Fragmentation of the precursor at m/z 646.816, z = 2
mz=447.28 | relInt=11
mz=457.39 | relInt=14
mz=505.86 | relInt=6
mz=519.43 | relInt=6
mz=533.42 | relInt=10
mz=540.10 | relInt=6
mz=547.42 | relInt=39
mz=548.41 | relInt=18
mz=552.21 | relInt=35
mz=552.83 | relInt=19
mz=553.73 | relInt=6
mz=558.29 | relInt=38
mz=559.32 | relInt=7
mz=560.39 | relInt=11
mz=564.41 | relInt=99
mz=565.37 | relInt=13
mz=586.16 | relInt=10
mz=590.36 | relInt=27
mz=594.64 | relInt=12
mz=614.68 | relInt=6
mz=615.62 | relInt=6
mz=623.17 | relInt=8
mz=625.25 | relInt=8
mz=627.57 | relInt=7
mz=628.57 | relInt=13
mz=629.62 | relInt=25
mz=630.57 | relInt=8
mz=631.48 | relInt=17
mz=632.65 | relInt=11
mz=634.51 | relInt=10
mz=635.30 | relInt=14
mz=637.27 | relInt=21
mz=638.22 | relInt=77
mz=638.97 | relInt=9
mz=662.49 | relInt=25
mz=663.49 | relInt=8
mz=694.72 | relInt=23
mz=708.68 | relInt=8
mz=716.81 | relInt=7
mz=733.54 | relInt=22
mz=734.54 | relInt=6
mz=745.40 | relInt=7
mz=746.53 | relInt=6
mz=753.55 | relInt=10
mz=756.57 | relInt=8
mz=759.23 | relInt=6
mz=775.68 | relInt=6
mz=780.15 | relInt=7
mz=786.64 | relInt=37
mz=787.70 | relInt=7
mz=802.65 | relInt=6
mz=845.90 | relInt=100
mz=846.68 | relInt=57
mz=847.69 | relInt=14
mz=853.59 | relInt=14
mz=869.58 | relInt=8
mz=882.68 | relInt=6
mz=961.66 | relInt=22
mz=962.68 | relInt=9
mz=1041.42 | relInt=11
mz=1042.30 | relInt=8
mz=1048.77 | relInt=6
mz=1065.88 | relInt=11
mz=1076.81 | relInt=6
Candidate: LW(diox)DLANGNTTR
P(correct): 90%
Other possibilities: nothing close
Modified residues: dioxidation on W2
Formula: C54H85N17O20
Calculated monoisotopic mass: 1291.6157 Da
Intensity explained: 22%
Backbone bonds with an ion: 6 of 10
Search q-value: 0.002
Order not shown by the fragments: L1-W2, N8-R11
Matched peaks:
b3 447.28
y5 548.41
b4 560.39
b5 631.48
precursor-H2O++ 638.22
y6 662.49
y6 isotope 663.49
y7 733.54
y7 isotope 734.54
b6 745.40
b7 802.65
y9 961.66
y9 isotope 962.68

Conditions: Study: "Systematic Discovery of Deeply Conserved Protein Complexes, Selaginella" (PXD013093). Sample species: Selaginella moellendorffii. Conditions of this sample: run type: fraction series; material: green tissue; extract: native protein extract, size exclusion chromatography; fraction: SEC fraction 06. Proteolytic enzyme: trypsin. Instrument for these spectra: Orbitrap Fusion Lumos. Expect fragment mass errors of up to 0.5 m/z.